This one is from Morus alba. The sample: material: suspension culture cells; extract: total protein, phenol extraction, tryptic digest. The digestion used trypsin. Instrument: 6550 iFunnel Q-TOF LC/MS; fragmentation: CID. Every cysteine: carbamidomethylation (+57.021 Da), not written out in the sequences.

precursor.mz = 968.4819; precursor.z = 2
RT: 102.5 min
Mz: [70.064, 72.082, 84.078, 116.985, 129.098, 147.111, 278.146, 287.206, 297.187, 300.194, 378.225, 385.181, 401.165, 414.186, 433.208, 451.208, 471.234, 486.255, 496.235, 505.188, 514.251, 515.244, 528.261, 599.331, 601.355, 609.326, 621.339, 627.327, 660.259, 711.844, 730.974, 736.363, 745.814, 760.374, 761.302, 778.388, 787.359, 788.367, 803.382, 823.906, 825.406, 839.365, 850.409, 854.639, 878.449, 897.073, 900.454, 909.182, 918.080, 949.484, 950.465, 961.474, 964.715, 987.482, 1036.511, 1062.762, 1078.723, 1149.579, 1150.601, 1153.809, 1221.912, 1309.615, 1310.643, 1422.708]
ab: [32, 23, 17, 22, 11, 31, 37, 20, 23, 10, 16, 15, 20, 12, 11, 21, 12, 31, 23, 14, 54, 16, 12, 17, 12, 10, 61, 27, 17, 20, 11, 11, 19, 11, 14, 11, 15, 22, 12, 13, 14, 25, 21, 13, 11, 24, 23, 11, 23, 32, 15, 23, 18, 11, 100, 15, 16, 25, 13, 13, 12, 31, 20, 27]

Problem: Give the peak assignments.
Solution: 147.11 y1, 621.34 y5, 736.36 y6, 850.41 y7, 949.48 y8, 1036.51 y9, 1149.58 y10, 1309.62 y11, 1422.71 y12, 711.84 y12 2+, 401.17 b4, 514.25 b5, 627.33 b6, 787.36 b7, 900.45 b8, 987.48 b9, 823.91 y14-H2O 2+, 496.24 b5-H2O, 609.33 b6-H2O, 486.26 a5, 70.06 Imm-P, 72.08 Imm-V

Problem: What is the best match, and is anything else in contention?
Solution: GVDELLCISVNDPFVMK 0.99

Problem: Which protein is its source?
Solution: Glutaredoxin-dependent peroxiredoxin (L484_001936, W9SEV0, Morus notabilis), residues 70 to 86.

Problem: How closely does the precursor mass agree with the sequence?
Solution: Since the calculated m/z is 968.4814, the error works out to +0.6 ppm.

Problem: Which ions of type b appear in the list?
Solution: b4, b5, b6, b7, b8 and b9.